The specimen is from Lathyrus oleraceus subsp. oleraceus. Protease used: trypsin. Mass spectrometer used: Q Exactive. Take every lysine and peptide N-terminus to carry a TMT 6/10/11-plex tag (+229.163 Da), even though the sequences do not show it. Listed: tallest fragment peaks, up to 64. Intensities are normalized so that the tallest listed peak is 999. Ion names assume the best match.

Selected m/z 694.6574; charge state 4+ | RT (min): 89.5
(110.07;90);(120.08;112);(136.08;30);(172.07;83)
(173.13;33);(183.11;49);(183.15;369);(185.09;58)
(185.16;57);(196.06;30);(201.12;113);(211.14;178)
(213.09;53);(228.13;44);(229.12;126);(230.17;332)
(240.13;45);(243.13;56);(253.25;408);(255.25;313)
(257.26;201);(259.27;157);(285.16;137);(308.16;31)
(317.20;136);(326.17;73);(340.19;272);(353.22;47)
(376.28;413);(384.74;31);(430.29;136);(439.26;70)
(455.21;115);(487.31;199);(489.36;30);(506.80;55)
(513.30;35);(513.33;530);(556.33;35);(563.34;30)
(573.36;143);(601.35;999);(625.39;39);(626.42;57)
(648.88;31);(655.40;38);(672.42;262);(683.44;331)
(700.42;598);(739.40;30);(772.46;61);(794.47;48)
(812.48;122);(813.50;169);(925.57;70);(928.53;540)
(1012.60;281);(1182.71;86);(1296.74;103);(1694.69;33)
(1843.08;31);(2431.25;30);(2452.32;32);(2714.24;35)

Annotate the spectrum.
376.28 (y(1)), 513.33 (y(2)), 626.42 (y(3)), 683.44 (y(4)), 812.48 (y(5)), 925.57 (y(6)), 1012.60 (y(7)), 506.80 (y(7)++), 563.34 (y(8)++), 1182.71 (y(9)), 1296.74 (y(10)), 648.88 (y(10)++), 317.20 (b(1)), 430.29 (b(2)), 487.31 (b(3)), 601.35 (b(4)), 700.42 (b(5)), 813.50 (b(6)), 928.53 (b(7)), 794.47 (y(5)-H2O), 573.36 (a(4)), 672.42 (a(5)), 172.07 (int(GN)), 173.13 (int(IS-CO)), 183.11 (int(IS-H2O)), 183.15 (int(PI-CO)), 185.09 (int(DP-CO)), 201.12 (int(IS)), 211.14 (int(PI)), 213.09 (int(DP)), 228.13 (int(IN)), 229.12 (int(ID)), 243.13 (int(IE)), 285.16 (int(LGN)), 326.17 (int(IDP)), 340.19 (int(PIE)), 439.26 (int(IDPI)), 455.21 (int(DPIE)), 110.07 (immonium H), 230.17 (cleaved tag)

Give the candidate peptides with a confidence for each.
SLGNVIDPIEVINGISLEGLHK
Confidence in the match: very strong